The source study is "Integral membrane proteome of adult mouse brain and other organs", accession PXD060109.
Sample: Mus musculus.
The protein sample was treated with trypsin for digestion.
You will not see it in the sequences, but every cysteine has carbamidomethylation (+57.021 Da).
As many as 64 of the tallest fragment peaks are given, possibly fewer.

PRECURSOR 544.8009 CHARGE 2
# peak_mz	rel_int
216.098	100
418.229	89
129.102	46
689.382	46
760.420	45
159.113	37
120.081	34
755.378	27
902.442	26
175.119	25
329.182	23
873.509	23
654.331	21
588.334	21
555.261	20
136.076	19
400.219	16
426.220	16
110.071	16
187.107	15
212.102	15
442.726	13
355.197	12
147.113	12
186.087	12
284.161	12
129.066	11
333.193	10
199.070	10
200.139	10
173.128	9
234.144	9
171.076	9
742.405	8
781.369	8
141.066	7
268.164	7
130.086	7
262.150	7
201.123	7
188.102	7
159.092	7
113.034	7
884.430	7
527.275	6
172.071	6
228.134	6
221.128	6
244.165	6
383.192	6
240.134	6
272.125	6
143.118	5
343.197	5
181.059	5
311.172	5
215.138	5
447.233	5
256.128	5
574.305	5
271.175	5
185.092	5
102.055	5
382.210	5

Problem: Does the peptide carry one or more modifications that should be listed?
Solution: No reportable modification.

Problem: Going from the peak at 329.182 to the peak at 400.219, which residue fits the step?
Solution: Spacing 71.037 -> alanine (A), residue mass 71.037.

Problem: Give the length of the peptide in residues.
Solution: Residue count: 11.

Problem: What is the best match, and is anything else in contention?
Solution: TNLATGLPSSK
Est. probability: 99%

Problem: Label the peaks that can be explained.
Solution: 147.113 is y1, 234.144 is y2, 418.229 is y4, 588.334 is y6, 689.382 is y7, 760.420 is y8, 873.509 is y9, 216.098 is b2, 329.182 is b3, 400.219 is b4, 129.102 is y1-H2O, 130.086 is y1-NH3, 742.405 is y8-H2O, 199.070 is b2-NH3, 311.172 is b3-H2O, 382.210 is b4-H2O, 383.192 is b4-NH3, 188.102 is a2, 185.092 is int(PS), 200.139 is int(NL-CO), 228.134 is int(NL), 268.164 is int(GLP), 272.125 is int(PSS), 343.197 is int(LATG), 355.197 is int(GLPS)